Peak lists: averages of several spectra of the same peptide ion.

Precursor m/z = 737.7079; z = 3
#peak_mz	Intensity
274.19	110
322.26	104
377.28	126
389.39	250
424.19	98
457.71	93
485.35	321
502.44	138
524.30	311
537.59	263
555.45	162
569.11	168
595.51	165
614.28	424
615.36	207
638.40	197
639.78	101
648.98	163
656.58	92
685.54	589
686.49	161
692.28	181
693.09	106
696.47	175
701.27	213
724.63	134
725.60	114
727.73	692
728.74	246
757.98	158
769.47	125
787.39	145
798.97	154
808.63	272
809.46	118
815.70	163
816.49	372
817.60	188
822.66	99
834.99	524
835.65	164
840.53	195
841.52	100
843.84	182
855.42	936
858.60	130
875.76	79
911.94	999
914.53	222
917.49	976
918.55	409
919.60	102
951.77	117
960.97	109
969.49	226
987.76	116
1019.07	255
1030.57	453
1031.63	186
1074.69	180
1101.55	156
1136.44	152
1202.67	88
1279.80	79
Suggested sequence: (+304.21)-MQDPVFMDEAQLIDVR
Reliability: highly likely
Chemical formula: C89[13C]7H155N24[15N]O30S2
Bond coverage: 7 of 15
Peak identities:
274.19 y2
389.39 y3
502.44 y4
595.51 y10 2+
798.97 b11 2+
855.42 b12 2+
875.76 b5
911.94 b13 2+
969.49 b14 2+
1019.07 b15 2+

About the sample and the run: Source organism: Arabidopsis thaliana. Fragmentation was done with CID. MS2 resolution: low (0.5 m/z tolerance).